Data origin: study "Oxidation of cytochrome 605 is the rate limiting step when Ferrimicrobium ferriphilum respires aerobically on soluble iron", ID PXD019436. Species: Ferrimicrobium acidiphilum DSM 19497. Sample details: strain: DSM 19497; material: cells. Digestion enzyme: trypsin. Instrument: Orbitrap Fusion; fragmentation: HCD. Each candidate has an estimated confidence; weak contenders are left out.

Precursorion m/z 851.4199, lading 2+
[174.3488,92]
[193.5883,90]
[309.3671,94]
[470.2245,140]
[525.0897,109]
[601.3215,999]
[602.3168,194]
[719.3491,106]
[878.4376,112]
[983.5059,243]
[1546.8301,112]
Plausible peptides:
1. GDFQIGTPEGVPLGSDI | possible, 60%
2. something else | possible, 40%
Measured neutral mass: 1700.825 Da
Ion assignments: 601.3215 (y(6)) | 983.5059 (y(10)) | 719.3491 (b(7)) | 470.2245 (int. PLGSD)